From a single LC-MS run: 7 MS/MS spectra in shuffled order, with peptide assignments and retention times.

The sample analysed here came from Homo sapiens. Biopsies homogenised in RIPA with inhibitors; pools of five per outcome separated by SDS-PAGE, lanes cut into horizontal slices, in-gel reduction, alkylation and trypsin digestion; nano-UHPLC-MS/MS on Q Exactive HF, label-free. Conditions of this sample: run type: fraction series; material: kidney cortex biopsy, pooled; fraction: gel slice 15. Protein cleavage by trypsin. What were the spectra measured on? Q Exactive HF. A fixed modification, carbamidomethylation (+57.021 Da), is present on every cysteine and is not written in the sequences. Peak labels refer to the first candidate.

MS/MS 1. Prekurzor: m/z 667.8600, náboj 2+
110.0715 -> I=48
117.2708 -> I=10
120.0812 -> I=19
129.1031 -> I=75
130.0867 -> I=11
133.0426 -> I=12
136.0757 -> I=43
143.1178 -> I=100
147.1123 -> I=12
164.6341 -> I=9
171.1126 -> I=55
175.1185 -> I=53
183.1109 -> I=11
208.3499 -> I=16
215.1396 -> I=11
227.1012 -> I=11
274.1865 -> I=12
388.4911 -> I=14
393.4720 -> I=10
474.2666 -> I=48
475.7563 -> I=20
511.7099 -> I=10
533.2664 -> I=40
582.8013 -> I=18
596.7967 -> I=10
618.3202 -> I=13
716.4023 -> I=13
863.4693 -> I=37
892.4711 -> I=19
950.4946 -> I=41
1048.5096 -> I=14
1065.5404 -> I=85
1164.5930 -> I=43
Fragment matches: 143.1178 -> a2 | 1065.5404 -> y9 | 171.1126 -> b2 | 175.1185 -> y1 | 474.2666 -> y4 | 1164.5930 -> y10 | 950.4946 -> y8 | 533.2664 -> y9^2 | 863.4693 -> y7 | 475.7563 -> y8^2 | 120.0812 -> immonium F | 582.8013 -> y10^2 | 1048.5096 -> y9-NH3 | 716.4023 -> y6
Likeliest peptide: GLVDSFNKGLER (confidence 99%)
Retention time: 44.0 min

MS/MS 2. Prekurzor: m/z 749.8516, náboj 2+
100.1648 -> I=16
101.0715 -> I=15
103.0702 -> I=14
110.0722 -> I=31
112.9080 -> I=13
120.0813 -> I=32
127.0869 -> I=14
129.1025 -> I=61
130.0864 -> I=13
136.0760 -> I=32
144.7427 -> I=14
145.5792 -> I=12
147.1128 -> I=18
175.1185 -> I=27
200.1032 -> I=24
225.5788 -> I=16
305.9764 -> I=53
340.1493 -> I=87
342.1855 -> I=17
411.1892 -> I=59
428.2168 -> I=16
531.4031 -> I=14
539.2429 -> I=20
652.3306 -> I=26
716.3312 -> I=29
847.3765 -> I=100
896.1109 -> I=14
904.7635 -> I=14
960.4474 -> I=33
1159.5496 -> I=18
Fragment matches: 847.3765 -> y8 | 340.1493 -> b3 | 129.1025 -> y1-H2O | 411.1892 -> b4 | 960.4474 -> y9 | 110.0722 -> immonium H | 716.3312 -> y7 | 652.3306 -> b6 | 200.1032 -> internal-AQ | 539.2429 -> b5 | 147.1128 -> y1 | 1159.5496 -> y11 | 428.2168 -> y4 | 101.0715 -> immonium Q | 130.0864 -> y1-NH3
Likeliest peptide: [Gln->pyro-Glu]-QDLAQLMNSSGSHK (confidence 99%)
Retention time: 52.5 min

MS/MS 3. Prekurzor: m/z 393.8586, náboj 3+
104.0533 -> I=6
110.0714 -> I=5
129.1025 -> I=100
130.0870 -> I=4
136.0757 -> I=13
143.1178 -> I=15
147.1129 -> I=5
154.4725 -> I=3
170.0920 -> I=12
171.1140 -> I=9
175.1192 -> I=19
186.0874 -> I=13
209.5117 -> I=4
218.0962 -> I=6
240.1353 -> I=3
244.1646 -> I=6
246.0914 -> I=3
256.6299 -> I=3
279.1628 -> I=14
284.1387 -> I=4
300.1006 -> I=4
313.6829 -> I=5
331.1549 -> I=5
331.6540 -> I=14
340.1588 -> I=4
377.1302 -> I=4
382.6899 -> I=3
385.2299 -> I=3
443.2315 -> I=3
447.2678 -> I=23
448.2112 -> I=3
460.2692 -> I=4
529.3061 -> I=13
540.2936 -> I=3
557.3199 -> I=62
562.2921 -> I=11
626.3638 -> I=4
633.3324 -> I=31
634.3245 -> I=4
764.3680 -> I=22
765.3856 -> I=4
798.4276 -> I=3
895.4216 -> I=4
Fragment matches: 633.3324 -> y6 | 447.2678 -> y4 | 764.3680 -> y7 | 175.1192 -> y1 | 143.1178 -> a2 | 562.2921 -> y5 | 171.1140 -> b2 | 104.0533 -> immonium M | 895.4216 -> y8 | 377.1302 -> internal-NMM | 382.6899 -> y7^2 | 448.2112 -> y8^2
Likeliest peptide: VANMMADSGKR (confidence 99%)
Retention time: 24.2 min

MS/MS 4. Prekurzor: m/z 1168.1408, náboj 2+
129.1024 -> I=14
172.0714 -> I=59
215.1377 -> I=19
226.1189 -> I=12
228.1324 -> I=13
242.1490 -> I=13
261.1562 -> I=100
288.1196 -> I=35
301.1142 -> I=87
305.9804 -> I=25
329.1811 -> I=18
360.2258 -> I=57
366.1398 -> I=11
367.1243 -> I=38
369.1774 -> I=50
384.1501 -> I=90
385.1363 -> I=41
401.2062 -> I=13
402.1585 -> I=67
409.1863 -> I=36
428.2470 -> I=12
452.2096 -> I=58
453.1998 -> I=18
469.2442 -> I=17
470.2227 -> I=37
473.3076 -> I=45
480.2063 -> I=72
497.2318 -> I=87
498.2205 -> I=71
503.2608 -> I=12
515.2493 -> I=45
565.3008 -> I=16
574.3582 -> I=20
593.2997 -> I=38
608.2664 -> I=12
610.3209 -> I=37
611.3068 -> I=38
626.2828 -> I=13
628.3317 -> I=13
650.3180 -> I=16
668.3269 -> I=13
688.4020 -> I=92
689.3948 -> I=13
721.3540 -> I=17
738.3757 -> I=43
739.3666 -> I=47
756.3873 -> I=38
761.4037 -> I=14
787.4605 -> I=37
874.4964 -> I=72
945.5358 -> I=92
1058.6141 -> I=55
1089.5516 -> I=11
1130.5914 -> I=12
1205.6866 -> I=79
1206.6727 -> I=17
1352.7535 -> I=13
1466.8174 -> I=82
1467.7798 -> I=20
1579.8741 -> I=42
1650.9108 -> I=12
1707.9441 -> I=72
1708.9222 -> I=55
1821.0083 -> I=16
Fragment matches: 261.1562 -> y2 | 945.5358 -> y9 | 688.4020 -> y6 | 384.1501 -> b4-H2O | 301.1142 -> b3 | 497.2318 -> b5-H2O | 1466.8174 -> y13 | 1205.6866 -> y11 | 1707.9441 -> y16 | 874.4964 -> y8 | 498.2205 -> b5-NH3 | 402.1585 -> b4 | 172.0714 -> b2 | 360.2258 -> y3 | 1058.6141 -> y10 | 739.3666 -> b8-NH3 | 515.2493 -> b5 | 473.3076 -> y4 | 738.3757 -> b8-H2O | 1579.8741 -> y14 | 385.1363 -> b4-NH3 | 756.3873 -> b8 | 611.3068 -> b6-NH3 | 610.3209 -> b6-H2O | 787.4605 -> y7 | 409.1863 -> internal-NFF | 288.1196 -> internal-GET | 574.3582 -> y5 | 215.1377 -> internal-TL | 329.1811 -> internal-NTL | 1821.0083 -> y17 | 129.1024 -> y1-H2O | 628.3317 -> b6 | 1352.7535 -> y12 | 242.1490 -> internal-LGA | 668.3269 -> b7-NH3 | 228.1324 -> internal-IN | 1650.9108 -> y15 | 428.2470 -> internal-VNTL | 1130.5914 -> b11
Likeliest peptide: NGETLLGAINFFIASVNTLVNK (confidence 99%)
Retention time: 79.4 min

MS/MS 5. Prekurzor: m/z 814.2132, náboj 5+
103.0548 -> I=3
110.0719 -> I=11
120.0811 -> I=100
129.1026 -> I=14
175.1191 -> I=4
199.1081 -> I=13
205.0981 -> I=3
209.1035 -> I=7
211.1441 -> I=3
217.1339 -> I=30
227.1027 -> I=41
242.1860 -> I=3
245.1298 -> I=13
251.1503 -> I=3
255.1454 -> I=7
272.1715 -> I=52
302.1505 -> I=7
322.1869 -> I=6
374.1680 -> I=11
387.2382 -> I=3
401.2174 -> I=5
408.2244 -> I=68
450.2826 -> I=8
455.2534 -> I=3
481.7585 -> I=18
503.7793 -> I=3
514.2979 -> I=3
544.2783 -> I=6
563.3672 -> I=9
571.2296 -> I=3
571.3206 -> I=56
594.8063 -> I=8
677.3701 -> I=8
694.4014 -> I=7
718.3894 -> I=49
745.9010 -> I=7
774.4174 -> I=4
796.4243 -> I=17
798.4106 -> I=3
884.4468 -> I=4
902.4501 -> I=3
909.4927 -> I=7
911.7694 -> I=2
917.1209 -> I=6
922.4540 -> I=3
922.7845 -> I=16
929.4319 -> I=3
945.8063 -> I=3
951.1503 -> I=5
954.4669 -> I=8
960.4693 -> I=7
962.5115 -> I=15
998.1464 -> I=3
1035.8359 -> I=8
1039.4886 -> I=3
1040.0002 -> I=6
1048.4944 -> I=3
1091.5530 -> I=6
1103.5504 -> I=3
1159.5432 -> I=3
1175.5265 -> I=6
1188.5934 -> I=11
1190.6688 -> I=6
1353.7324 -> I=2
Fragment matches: 120.0811 -> immonium F | 408.2244 -> y7^2 | 571.3206 -> y5 | 272.1715 -> y2 | 718.3894 -> y6 | 227.1027 -> internal-PE | 217.1339 -> b4-NH3^2 | 481.7585 -> y8^2 | 796.4243 -> b14^2 | 922.7845 -> b24^3 | 962.5115 -> y8 | 199.1081 -> internal-TP | 245.1298 -> internal-LM | 374.1680 -> internal-PEF | 110.0719 -> immonium H | 1188.5934 -> y10 | 563.3672 -> b5 | 594.8063 -> y10^2 | 677.3701 -> b12^2 | 450.2826 -> b4 | 745.9010 -> b13^2 | 909.4927 -> b8 | 209.1035 -> internal-AH | 302.1505 -> internal-PFG | 255.1454 -> y2-NH3 | 694.4014 -> b6 | 1190.6688 -> b11 | 544.2783 -> internal-PFGLE | 322.1869 -> internal-AHL | 1091.5530 -> y9 | 401.2174 -> y3 | 175.1191 -> y1 | 884.4468 -> b23^3 | 514.2979 -> y4 | 455.2534 -> b8^2 | 242.1860 -> b2 | 798.4106 -> y7-NH3 | 503.7793 -> b9^2 | 251.1503 -> internal-HL | 1103.5504 -> b19^2 | 211.1441 -> internal-PL | 205.0981 -> internal-GF | 1353.7324 -> b12
Likeliest peptide: LKAHLMSQPLAYHTPDCNKQGFIDLPEFPFGLEPR (confidence 98%)
Retention time: 66.5 min

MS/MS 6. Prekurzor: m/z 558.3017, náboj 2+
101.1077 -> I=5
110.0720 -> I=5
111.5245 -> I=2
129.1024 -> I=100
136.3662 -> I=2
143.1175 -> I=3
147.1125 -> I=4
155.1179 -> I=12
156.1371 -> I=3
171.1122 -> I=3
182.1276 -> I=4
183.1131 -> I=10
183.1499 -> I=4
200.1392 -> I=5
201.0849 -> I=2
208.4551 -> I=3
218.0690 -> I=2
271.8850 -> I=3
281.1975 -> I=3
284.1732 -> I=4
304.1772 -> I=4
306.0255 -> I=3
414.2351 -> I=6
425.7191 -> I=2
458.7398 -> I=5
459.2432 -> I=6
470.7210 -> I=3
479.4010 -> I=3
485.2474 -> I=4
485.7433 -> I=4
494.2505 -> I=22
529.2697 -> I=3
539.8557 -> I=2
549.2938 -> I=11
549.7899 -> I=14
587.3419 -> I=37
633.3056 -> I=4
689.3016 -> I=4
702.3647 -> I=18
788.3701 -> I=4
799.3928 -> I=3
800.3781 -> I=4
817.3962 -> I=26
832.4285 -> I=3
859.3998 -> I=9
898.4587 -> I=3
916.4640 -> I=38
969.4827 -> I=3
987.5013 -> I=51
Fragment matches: 129.1024 -> y1-H2O | 987.5013 -> y8 | 916.4640 -> y7 | 587.3419 -> y4 | 817.3962 -> y6 | 494.2505 -> y8^2 | 702.3647 -> y5 | 549.7899 -> p-NH3^2 | 549.2938 -> p-H2O^2 | 183.1131 -> b2-NH3 | 414.2351 -> b4 | 101.1077 -> a1 | 200.1392 -> b2 | 110.0720 -> immonium H | 458.7398 -> y7^2 | 485.7433 -> y8-NH3^2 | 182.1276 -> b2-H2O | 147.1125 -> y1 | 284.1732 -> y2 | 485.2474 -> b8^2 | 304.1772 -> internal-FR | 800.3781 -> y6-NH3 | 799.3928 -> y6-H2O | 529.2697 -> b5 | 969.4827 -> b8 | 832.4285 -> b7 | 898.4587 -> y7-H2O | 171.1122 -> internal-AV | 143.1175 -> internal-AV-CO | 281.1975 -> b3-H2O
Likeliest peptide: KAVDDFRHK (confidence 99%)
Retention time: 20.9 min

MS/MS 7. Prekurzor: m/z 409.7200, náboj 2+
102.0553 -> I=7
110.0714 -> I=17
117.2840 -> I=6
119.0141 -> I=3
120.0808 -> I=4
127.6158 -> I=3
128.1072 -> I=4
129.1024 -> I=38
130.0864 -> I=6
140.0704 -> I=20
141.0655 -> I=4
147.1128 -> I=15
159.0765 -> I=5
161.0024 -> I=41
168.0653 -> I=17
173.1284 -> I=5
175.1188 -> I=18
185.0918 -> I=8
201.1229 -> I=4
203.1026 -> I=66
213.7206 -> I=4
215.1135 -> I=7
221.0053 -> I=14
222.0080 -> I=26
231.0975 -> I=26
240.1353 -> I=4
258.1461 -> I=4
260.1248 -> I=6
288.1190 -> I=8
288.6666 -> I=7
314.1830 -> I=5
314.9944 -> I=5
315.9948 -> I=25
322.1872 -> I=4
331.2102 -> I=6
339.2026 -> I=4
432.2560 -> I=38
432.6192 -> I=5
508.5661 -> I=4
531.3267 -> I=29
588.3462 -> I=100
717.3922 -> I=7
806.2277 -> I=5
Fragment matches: 588.3462 -> y6 | 203.1026 -> a2 | 129.1024 -> y1-H2O | 531.3267 -> y5 | 231.0975 -> b2 | 147.1128 -> y1 | 288.1190 -> b3 | 102.0553 -> immonium E | 717.3922 -> y7 | 130.0864 -> y1-NH3 | 260.1248 -> a3 | 314.1830 -> internal-QGK
Likeliest peptide: TEGAQGKK (confidence 90%)
Retention time: 24.6 min